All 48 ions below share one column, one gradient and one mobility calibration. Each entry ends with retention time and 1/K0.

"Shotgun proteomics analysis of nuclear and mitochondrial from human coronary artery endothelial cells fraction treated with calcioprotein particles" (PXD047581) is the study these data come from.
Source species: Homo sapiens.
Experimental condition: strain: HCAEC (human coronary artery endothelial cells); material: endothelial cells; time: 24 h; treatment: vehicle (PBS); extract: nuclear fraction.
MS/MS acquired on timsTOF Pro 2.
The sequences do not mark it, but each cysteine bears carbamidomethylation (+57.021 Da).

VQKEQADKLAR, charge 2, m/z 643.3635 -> 1/K0 0.975, RT 7.4 min
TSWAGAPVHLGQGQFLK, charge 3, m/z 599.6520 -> 1/K0 0.847, RT 33.4 min
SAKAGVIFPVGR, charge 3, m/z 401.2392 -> 1/K0 0.750, RT 20.8 min
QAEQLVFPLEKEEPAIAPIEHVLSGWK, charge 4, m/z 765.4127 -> 1/K0 1.004, RT 50.7 min
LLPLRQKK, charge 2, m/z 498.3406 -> 1/K0 0.876, RT 8.3 min
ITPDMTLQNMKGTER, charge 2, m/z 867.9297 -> 1/K0 1.102, RT 21.7 min
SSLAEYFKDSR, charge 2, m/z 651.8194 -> 1/K0 0.975, RT 21.5 min
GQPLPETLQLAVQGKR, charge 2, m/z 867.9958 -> 1/K0 1.151, RT 30.7 min
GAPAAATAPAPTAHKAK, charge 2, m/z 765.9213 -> 1/K0 1.069, RT 7.8 min
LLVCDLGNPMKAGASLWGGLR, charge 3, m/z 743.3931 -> 1/K0 0.930, RT 48.0 min
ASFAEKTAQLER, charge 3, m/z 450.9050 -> 1/K0 0.786, RT 13.2 min
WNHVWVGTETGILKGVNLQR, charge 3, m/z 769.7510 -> 1/K0 1.042, RT 37.0 min
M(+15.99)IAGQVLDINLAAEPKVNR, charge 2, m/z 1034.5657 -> 1/K0 1.270, RT 35.8 min
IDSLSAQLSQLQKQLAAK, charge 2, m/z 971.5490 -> 1/K0 1.239, RT 42.5 min
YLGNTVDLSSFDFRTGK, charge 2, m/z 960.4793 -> 1/K0 1.198, RT 38.4 min
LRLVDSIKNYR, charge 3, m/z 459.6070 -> 1/K0 0.808, RT 20.1 min
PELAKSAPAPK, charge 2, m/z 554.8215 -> 1/K0 0.905, RT 9.0 min
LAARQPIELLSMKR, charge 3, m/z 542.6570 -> 1/K0 0.839, RT 25.5 min
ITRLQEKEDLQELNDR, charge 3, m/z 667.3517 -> 1/K0 0.909, RT 16.4 min
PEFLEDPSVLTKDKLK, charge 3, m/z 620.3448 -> 1/K0 0.881, RT 31.0 min
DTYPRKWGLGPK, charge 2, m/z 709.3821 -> 1/K0 0.999, RT 15.9 min
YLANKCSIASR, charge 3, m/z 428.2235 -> 1/K0 0.771, RT 9.5 min
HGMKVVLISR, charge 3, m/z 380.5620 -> 1/K0 0.743, RT 14.3 min
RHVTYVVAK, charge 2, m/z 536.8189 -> 1/K0 0.872, RT 7.7 min
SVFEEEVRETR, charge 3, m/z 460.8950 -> 1/K0 0.775, RT 15.7 min
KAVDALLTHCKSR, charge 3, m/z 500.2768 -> 1/K0 0.828, RT 9.3 min
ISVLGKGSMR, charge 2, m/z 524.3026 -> 1/K0 0.896, RT 13.3 min
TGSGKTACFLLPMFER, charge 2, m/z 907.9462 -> 1/K0 1.112, RT 41.1 min
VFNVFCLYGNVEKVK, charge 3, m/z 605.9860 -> 1/K0 0.897, RT 42.9 min
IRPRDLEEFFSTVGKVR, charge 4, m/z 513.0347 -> 1/K0 0.830, RT 39.7 min
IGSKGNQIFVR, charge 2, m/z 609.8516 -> 1/K0 0.937, RT 13.2 min
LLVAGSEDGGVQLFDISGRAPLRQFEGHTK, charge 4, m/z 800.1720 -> 1/K0 0.999, RT 41.4 min
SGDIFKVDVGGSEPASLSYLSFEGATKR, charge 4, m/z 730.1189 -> 1/K0 0.980, RT 43.2 min
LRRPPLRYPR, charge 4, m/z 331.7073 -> 1/K0 0.690, RT 10.0 min
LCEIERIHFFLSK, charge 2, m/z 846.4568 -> 1/K0 1.098, RT 34.6 min
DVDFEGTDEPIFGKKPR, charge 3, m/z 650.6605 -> 1/K0 0.880, RT 27.2 min
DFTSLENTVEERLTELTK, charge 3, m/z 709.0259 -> 1/K0 0.889, RT 50.9 min
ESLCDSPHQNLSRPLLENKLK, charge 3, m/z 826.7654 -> 1/K0 1.016, RT 20.8 min
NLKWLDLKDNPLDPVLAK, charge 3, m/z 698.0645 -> 1/K0 0.937, RT 44.5 min
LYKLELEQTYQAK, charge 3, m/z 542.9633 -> 1/K0 0.815, RT 24.7 min
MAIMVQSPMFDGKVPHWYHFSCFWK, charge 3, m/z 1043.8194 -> 1/K0 1.095, RT 46.5 min
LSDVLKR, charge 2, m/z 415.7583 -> 1/K0 0.771, RT 10.1 min
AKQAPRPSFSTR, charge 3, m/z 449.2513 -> 1/K0 0.812, RT 8.2 min
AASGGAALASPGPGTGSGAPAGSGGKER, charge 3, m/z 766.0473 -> 1/K0 1.006, RT 11.8 min
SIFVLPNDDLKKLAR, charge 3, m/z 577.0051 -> 1/K0 0.832, RT 35.6 min
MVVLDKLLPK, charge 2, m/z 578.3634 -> 1/K0 0.933, RT 35.4 min
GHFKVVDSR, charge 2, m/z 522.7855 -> 1/K0 0.879, RT 7.9 min
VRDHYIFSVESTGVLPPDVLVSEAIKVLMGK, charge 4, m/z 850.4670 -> 1/K0 1.058, RT 53.6 min